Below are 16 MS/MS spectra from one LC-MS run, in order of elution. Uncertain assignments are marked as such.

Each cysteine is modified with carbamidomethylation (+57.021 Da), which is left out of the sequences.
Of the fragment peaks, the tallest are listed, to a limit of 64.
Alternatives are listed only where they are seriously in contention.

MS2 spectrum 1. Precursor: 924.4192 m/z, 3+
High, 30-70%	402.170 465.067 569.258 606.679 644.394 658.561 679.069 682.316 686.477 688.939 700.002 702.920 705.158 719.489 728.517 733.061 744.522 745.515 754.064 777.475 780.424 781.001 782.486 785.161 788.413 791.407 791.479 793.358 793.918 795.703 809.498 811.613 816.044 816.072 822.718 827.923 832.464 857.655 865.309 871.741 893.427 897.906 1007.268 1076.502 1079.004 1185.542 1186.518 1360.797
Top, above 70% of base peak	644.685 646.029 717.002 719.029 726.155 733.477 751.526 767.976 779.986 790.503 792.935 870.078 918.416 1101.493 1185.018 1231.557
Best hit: none found

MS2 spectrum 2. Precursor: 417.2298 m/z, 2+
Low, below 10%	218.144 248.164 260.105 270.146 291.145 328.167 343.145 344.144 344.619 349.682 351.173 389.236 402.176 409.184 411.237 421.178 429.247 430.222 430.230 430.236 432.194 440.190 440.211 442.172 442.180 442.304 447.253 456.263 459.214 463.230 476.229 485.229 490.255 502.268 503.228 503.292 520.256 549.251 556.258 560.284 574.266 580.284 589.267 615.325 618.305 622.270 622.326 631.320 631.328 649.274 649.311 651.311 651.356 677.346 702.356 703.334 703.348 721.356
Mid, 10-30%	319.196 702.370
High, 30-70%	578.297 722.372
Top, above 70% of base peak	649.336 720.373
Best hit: LAAMQTAK, 95%
Elemental formula: C35H64N10O11S; Calculated monoisotopic mass: 832.4477 Da; Precursor error: -3.1 ppm; Backbone bonds with an ion: 5 of 7; Taxon: Candidatus Lokiarchaeum
Ion assignments:
- 260.105: MQ internal
- 319.196: y3
- 429.247: y4-H2O
- 430.230: y4-NH3
- 432.194: AMQT internal
- 447.253: y4
- 560.284: y5-H2O
- 578.297: y5
- 631.320: y6-H2O
- 649.336: y6
- 702.356: y7-H2O
- 703.348: y7-NH3
- 720.373: y7

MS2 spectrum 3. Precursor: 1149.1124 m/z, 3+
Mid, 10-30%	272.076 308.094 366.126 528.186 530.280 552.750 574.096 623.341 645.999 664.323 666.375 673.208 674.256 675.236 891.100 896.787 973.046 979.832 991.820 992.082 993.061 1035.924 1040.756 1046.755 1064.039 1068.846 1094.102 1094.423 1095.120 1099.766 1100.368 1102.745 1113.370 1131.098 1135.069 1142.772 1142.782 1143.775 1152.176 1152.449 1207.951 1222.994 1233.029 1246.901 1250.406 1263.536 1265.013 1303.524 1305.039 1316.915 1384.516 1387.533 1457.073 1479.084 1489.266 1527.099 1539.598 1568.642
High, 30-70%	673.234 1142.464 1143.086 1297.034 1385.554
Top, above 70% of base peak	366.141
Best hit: unidentified

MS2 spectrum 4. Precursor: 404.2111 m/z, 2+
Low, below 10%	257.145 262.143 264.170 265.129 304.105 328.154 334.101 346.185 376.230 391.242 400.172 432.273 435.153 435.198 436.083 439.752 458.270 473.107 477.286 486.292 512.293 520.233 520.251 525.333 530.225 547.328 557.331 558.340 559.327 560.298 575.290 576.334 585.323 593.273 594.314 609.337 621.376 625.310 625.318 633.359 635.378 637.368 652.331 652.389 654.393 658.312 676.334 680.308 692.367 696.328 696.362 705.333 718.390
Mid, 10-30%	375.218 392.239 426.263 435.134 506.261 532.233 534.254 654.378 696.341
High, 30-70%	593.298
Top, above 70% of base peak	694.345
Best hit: no reliable match

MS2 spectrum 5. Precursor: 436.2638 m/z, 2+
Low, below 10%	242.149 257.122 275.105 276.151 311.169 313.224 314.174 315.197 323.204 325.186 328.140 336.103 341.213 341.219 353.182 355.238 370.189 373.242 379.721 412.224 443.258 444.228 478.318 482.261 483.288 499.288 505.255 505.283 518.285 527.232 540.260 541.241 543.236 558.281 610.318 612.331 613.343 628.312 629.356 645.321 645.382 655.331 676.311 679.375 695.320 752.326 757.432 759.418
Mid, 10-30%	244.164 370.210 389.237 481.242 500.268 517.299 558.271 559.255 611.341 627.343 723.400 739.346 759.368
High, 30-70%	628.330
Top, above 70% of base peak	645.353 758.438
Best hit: ILQQLEK, 85%
Elemental formula: C39H70N10O12; Calculated monoisotopic mass: 870.5175 Da; Precursor error: -5.1 ppm; Backbone bonds with an ion: 5 of 6; Taxon: Candidatus Lokiarchaeum
Ion assignments:
- 242.149: LQ internal
- 257.122: QQ internal
- 276.151: y2
- 314.174: y5-H2O^2+
- 355.238: b3
- 379.721: y6^2+
- 389.237: y3
- 483.288: b4
- 499.288: y4-H2O
- 500.268: y4-NH3
- 517.299: y4
- 627.343: y5-H2O
- 628.330: y5-NH3
- 645.353: y5
- 758.438: y6

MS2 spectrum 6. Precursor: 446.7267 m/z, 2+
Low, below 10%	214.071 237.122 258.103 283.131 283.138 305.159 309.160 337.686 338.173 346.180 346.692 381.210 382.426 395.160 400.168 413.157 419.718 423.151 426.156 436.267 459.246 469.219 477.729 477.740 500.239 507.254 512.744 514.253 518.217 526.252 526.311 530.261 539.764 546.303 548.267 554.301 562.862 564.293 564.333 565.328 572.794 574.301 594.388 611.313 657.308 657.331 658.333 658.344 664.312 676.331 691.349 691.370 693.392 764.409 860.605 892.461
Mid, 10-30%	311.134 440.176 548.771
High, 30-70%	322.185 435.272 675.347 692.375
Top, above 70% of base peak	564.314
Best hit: EAQEIFR, 80%
Ion assignments:
- 305.159: y2-NH3
- 311.134: b3-H2O
- 322.185: y2
- 337.686: y5-H2O^2+
- 338.173: y5-NH3^2+
- 346.692: y5^2+
- 435.272: y3
- 440.176: b4-H2O
- 546.303: y4-H2O
- 564.314: y4
- 675.347: y5-NH3
- 692.375: y5

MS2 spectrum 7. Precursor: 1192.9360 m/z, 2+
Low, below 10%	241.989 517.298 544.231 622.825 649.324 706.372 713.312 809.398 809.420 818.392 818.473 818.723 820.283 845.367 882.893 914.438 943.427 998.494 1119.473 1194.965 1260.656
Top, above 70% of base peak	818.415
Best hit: no confident match

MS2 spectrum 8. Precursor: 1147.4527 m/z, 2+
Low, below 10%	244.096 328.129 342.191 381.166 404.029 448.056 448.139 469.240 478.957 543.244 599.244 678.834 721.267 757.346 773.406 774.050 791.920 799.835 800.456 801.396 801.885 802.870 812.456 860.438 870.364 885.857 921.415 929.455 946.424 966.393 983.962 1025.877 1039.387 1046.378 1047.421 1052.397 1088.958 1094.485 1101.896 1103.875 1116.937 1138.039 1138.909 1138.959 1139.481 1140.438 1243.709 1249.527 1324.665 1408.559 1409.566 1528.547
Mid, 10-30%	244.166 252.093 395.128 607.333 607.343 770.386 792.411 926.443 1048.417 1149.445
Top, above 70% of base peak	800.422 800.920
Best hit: EAYCSQFCCYTGCYVTPK, 60%
Ion assignments:
- 244.166: y2
- 607.343: y5
- 721.267: b6-H2O
- 885.857: y14^2+
- 1046.378: b8
- 1047.421: y16^2+
- 1138.959: precursor-NH3^2+
- 1408.559: y11
- 1409.566: y11 M+1

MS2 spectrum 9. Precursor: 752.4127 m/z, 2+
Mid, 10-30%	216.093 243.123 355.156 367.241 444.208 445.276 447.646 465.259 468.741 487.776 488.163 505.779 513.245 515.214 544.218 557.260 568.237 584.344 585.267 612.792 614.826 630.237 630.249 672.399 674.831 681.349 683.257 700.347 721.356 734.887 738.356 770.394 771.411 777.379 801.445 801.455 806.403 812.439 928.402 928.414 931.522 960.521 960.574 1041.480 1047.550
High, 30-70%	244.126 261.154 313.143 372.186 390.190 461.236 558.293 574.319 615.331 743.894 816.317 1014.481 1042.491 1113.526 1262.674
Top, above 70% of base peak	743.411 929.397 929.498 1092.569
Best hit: QLGIYQENINLAK, 90%
Elemental formula: C67H110N18O21; Calculated monoisotopic mass: 1502.8093 Da; Precursor error: +1.0 ppm; Backbone bonds with an ion: 6 of 12; Taxon: Candidatus Lokiarchaeum
Ion assignments:
- 445.276: y4
- 465.259: y8^2+
- 558.293: b5-NH3
- 672.399: y6
- 743.411: precursor-H2O^2+
- 743.894: precursor-NH3^2+
- 801.445: y7
- 929.498: y8
- 1092.569: y9
- 1262.674: y11

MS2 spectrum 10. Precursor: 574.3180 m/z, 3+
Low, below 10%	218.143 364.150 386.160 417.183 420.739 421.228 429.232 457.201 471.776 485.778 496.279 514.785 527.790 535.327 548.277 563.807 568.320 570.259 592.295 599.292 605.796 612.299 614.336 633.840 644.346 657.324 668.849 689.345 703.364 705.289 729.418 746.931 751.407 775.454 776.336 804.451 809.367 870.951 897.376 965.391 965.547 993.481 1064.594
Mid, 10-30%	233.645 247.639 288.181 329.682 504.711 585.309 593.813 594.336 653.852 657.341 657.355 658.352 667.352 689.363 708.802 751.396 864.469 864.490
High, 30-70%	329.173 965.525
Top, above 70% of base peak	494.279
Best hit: no confident match

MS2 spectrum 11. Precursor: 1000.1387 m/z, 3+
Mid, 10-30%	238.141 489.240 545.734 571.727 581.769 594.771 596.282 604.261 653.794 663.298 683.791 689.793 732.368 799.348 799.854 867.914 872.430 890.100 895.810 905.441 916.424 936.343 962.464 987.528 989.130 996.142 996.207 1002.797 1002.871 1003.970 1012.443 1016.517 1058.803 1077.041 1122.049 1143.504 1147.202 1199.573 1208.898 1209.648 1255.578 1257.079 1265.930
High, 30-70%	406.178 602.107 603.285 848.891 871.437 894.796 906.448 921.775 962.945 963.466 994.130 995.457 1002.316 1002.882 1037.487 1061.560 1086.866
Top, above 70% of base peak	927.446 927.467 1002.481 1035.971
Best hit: unassigned

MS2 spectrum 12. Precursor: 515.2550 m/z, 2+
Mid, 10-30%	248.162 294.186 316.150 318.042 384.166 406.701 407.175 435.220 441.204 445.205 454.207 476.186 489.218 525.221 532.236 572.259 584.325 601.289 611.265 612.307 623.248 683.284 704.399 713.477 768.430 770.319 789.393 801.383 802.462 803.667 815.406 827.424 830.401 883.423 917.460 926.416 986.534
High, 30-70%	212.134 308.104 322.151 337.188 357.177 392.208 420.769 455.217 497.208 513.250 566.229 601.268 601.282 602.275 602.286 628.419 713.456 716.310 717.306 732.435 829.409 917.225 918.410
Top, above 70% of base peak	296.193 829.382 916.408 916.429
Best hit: ISLDFCFK, 95%
Elemental formula: C48H72N10O13S; Calculated monoisotopic mass: 1028.5001 Da; Precursor error: -4.5 ppm; Backbone bonds with an ion: 6 of 7; Taxon: Candidatus Lokiarchaeum
Ion assignments:
- 294.186: y2
- 296.193: b3-H2O
- 454.207: y3
- 601.282: y4
- 716.310: y5
- 829.382: y6
- 916.429: y7

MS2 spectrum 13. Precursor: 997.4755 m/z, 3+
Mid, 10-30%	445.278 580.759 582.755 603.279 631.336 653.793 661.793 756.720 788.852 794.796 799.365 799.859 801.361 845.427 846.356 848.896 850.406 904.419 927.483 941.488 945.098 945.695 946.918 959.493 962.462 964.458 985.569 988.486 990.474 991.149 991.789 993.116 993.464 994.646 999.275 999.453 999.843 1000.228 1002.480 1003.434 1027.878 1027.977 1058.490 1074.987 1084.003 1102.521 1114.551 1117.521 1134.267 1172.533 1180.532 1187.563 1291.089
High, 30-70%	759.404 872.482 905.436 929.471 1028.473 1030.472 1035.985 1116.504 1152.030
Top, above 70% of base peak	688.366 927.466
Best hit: IGEDAREGESETDSVDISDLIAGGENAIK, 60%
Ion assignments:
- 445.278: y4
- 631.336: y6
- 688.366: y7
- 759.404: y8
- 872.482: y9
- 985.569: y10
- 991.789: precursor-NH3^3+
- 1003.434: b19^2+
- 1116.504: b21^2+
- 1152.030: b22^2+
- 1180.532: b23^2+

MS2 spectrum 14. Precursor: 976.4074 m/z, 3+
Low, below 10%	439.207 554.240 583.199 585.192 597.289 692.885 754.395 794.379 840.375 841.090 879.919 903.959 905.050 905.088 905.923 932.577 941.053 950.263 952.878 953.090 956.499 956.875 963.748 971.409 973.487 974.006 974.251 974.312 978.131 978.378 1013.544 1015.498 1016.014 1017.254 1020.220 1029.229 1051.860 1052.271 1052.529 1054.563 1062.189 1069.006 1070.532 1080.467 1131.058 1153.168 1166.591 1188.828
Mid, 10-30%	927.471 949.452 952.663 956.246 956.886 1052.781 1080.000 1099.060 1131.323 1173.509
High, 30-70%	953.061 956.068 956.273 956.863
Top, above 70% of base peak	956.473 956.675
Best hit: CVYCGTCTVFCPFDAIHVYEDGEK, 60%
Ion assignments:
- 583.199: b4
- 840.375: y14^2+

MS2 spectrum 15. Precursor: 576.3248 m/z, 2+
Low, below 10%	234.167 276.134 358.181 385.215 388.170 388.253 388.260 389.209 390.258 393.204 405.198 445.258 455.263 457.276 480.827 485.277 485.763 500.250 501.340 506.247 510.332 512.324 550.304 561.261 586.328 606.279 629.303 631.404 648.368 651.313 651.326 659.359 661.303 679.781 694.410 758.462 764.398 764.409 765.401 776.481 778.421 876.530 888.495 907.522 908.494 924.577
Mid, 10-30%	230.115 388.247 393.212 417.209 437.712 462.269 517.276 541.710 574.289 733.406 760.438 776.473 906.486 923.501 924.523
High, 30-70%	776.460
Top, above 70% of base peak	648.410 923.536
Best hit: DIFQFIQLK, 80%
Ion assignments:
- 358.181: b3-H2O
- 388.253: y3
- 462.269: y7^2+
- 501.340: y4
- 517.276: QFIQ internal
- 648.410: y5
- 651.313: b5
- 764.398: b6
- 776.473: y6
- 923.536: y7

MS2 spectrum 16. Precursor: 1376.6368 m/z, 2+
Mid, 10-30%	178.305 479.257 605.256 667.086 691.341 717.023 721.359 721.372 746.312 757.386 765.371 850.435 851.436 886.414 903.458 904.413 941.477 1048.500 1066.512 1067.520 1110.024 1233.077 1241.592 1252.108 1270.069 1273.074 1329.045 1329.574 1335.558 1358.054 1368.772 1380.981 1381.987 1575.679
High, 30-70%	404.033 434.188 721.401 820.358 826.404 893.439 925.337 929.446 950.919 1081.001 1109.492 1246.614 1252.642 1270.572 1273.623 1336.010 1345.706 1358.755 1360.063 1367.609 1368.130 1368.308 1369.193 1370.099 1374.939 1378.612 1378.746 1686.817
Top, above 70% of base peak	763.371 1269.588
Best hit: VDTGYNIGVFLTDDCTMEEIGFQK, 70%
Ion assignments:
- 479.257: y4
- 721.401: y6
- 763.371: b7
- 850.435: y7
- 851.436: y7 M+1
- 1048.500: b10-H2O
- 1066.512: b10
- 1067.520: b10 M+1
- 1269.588: y22^2+
- 1367.609: precursor-H2O^2+
- 1368.130: precursor-NH3^2+

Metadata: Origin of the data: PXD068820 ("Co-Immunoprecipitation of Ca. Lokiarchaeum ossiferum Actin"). Sample species: Candidatus Lokiarchaeum ossiferum. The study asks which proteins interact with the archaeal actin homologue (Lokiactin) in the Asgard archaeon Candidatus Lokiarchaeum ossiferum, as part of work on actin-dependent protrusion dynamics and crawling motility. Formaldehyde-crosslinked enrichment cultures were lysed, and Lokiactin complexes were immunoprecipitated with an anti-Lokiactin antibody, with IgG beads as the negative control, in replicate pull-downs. Conditions of this sample: material: formaldehyde-crosslinked cell lysate; treatment: anti-Lokiactin antibody pull-down; extract: immunoprecipitation, on-bead digest. Proteolysis: trypsin. Measurements were performed with timsTOF HT as the instrument.